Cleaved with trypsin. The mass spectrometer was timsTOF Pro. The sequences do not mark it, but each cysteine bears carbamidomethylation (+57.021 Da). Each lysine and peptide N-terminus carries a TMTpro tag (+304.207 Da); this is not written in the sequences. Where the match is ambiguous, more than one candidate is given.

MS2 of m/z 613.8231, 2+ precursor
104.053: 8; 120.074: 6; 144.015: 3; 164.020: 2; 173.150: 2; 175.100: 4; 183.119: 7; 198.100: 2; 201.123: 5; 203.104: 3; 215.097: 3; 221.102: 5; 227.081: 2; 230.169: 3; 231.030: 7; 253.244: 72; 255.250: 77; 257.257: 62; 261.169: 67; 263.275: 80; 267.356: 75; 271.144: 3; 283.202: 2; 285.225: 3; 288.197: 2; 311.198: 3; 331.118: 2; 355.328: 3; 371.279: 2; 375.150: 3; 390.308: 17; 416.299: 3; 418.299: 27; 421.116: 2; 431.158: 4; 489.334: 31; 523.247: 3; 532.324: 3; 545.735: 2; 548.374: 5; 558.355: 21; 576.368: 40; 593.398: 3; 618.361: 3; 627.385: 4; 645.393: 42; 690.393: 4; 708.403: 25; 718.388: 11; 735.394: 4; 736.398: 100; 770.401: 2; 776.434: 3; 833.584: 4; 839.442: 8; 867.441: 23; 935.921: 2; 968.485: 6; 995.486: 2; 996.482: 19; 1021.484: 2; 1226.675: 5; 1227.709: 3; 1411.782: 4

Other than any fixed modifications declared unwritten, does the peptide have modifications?
No, there is none to report.

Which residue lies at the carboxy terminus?
That is leucine or isoleucine (L/I).

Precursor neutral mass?
1225.632 Da, where the mass equals 2 times (m/z − 1.00728).

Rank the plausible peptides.
IASCMEVL
Posterior probability: 98%
Other possibilities: nothing close

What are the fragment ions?
104.053 = imm. M | 390.308 = a_1 | 418.299 = b_1 | 489.334 = b_2 | 548.374 = a_3 | 558.355 = b_3-H2O | 576.368 = b_3 | 708.403 = a_4 | 718.388 = b_4-H2O | 736.398 = b_4 | 839.442 = a_5 | 867.441 = b_5 | 968.485 = a_6 | 996.482 = b_6

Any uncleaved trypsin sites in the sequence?
No site was missed.

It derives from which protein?
Fatty acid synthase (Fasn, G3GXD7), residues 2080 to 2087; it is shared, with other genes numbering 1.

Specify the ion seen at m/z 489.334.
The peak at m/z 489.334 belongs to b_2, i.e. the first 2 residues (IA), charge 1+.